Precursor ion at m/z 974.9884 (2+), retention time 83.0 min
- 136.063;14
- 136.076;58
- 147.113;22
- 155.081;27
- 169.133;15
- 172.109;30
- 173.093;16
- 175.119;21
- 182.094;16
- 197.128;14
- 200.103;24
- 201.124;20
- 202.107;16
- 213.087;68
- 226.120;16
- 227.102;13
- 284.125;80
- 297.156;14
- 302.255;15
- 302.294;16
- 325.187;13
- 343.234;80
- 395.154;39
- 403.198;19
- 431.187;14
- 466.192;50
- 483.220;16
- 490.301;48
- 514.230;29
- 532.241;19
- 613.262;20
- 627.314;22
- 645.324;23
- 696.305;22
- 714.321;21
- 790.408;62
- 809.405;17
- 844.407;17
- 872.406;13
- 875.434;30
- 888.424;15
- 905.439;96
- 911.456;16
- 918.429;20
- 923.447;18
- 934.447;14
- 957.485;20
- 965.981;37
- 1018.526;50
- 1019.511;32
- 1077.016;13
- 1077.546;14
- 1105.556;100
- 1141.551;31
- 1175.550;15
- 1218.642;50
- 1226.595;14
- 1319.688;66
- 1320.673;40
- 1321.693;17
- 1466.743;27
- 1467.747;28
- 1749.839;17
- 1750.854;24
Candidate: QAPDAFTLSIN(deam)GQDFPVK (very high)
PTMs: deamidation on N11
Molecular formula: C88H133N21O29
Mass error: +2.3 ppm
Cleavages seen: 12 of 17
Annotation: y1 (147.113), int(PV-CO) (169.133), a2 (172.109), b2-H2O (182.094), int(PV) (197.128), b2 (200.103), int(LS) (201.124), int(PD) (213.087), int(APD) (284.125), b3 (297.156), y3 (343.234), b4-NH3 (395.154), b5-NH3 (466.192), b5 (483.220), y4 (490.301), int(PDAFT) (532.241), b6-NH3 (613.262), int(PDAFTL) (645.324), b7-NH3 (714.321), y7 (790.408), b8 (844.407), y16(2+) (875.434), y8-NH3 (888.424), y8 (905.439), precursor-H2O(2+) (965.981), y9 (1018.526), y10 (1105.556), b11-H2O (1141.551), y11 (1218.642), y12 (1319.688), y13 (1466.743), y13 isotope (1467.747)

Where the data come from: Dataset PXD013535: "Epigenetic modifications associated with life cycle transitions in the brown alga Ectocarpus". The origin of the sample is Ectocarpus siliculosus. Recorded for this sample: strain: Ec32; material: histones from isolated nuclei; extract: acid-extracted histones, SDS-PAGE gel band, protease digest. Digestion was done with trypsin. Instrument and fragmentation method: Q Exactive HF-X, HCD.